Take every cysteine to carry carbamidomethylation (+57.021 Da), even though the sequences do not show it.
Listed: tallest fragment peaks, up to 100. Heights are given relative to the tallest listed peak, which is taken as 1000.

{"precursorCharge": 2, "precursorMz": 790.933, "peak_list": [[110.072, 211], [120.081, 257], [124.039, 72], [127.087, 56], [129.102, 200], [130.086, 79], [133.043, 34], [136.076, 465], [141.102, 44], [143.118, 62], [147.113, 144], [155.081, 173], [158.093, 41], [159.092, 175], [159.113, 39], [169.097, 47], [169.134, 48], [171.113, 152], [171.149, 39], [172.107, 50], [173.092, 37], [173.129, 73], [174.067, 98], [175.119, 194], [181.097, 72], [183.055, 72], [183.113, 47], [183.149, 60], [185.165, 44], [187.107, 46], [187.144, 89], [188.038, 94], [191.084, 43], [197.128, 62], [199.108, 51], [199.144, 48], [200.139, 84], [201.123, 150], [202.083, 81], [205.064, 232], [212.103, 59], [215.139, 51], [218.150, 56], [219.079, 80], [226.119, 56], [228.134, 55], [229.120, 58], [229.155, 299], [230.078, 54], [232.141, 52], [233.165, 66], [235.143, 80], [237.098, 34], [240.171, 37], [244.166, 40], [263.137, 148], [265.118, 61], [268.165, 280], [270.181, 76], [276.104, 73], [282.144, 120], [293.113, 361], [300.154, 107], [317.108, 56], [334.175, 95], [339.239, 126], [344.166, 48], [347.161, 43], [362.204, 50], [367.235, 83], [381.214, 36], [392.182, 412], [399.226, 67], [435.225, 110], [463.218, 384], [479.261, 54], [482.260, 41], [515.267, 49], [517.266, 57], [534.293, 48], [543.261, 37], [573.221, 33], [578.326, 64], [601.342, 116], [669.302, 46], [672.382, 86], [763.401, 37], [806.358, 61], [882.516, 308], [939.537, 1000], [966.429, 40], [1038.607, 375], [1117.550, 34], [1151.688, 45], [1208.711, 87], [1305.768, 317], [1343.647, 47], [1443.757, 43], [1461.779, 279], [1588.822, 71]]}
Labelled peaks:
175.119 → y1 +R
232.141 → y2 +G
601.342 → y6
672.382 → y7 +A
882.516 → y9 +PL
939.537 → y10 +G
1038.607 → y11 +V
1151.688 → y12 +L
1208.711 → y13 +G
1305.768 → y14 +P
205.064 → b2 +GM(ox)
276.104 → b3 +A
543.261 → b6 +PGL
158.093 → y1-NH3
212.103 → b3-CH4SO
479.261 → b6-CH4SO
578.326 → b7-CH4SO
515.267 → a6
226.119 → APG internal
268.165 → PGL internal
270.181 → GLV internal
367.235 → PGLV internal
Best hit: GM(ox)APGLVGPLAGALQGR 0.99
Mods: oxidation on M2
Calculated monoisotopic mass: 1579.8504 Da
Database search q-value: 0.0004

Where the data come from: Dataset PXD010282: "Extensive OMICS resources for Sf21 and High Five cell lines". Species in the dataset: Spodoptera frugiperda and Trichoplusia ni. Digested with trypsin. Fragment peaks have been charge-reduced to 1+ wherever their charge could be determined.